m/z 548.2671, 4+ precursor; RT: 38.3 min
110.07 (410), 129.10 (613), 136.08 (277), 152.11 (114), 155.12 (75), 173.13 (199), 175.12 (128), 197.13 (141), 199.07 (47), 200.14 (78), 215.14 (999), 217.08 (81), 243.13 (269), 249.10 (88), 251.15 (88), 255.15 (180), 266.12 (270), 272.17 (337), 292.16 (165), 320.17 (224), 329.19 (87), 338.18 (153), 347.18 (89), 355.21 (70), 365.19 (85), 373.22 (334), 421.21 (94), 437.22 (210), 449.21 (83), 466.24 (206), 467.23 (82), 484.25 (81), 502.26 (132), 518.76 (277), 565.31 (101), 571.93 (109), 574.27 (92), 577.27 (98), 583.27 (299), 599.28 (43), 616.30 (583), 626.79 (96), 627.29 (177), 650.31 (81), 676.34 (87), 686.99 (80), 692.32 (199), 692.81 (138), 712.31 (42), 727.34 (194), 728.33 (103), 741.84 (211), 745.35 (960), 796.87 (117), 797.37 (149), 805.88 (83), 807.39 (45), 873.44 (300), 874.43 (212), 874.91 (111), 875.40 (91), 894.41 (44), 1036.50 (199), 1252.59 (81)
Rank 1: LESIHQVMSEYKENETPR, almost certain
PTMs: none
Calculated mass: 2189.0423 Da
Bond coverage: 14 of 17
Protein's organism: Homo sapiens
Residues whose order the peaks leave open: L1-E2, S3-H5
Annotation: a2 (215.14), y6 (745.35), y5 (616.30), immonium H (110.07), y2 (272.17), y3 (373.22), y7 (873.44), y9^2 (583.27), immonium Y (136.08), y8^2 (518.76), int. HQ (266.12), b2 (243.13), int. SIH-H2O (320.17), y12^2 (741.84), y7^2 (437.22), int. SIHQ (466.24), y8 (1036.50), y11^2 (692.32), y6-H2O (727.34), y2-NH3 (255.15), int. YK (292.16), int. SIH (338.18), y13-NH3^2 (797.37), y4 (502.26), y1 (175.12), y13-H2O^2 (796.87), y10^2 (626.79), y9-H2O^2 (574.27), int. IH (251.15), int. HQV (365.19), y13^2 (805.88), int. ES (217.08), y4-H2O (484.25), y10 (1252.59), y3-H2O (355.21), int. ES-H2O (199.07), y5-NH3 (599.28)

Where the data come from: The biological material was derived from Homo sapiens. Digested with trypsin. Dissociation method: HCD.